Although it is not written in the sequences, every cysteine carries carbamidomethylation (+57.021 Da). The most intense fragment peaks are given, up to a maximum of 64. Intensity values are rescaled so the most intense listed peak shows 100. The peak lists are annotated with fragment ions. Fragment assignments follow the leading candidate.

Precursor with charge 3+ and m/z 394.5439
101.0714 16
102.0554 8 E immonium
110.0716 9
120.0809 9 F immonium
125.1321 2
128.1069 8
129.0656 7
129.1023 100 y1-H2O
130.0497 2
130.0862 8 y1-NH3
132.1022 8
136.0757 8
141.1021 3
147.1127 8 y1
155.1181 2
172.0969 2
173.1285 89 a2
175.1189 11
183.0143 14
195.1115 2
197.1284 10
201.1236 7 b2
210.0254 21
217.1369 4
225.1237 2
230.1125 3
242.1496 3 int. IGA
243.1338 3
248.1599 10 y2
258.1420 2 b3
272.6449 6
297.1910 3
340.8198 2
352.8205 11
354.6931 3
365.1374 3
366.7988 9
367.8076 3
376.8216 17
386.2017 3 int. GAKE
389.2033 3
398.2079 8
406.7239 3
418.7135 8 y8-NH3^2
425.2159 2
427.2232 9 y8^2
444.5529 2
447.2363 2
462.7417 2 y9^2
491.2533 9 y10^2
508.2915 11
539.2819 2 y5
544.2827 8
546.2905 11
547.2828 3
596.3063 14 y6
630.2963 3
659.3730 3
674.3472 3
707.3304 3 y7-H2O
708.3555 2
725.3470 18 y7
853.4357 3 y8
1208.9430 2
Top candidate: SIGAKEGSGFTK
Confidence: high, 99%
Next best: n/a
Modifications: none; Monoisotopic mass: 1180.6088 Da; Mass error: +0.9 ppm; Cleavages seen: 8 of 11; From protein: Stabilizer of axonemal microtubules 4 (SAXO4, Q7Z5V6); Position in protein: 198-209; Protein's organism: Homo sapiens; Measured neutral mass: 1180.610 Da; Residues whose order the peaks leave open: S1-I2, S8-F10

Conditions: The material is from Homo sapiens. Experimental condition: material: ejaculated spermatozoa. Digestion of the proteins employed trypsin. The experiment used HCD for fragmentation.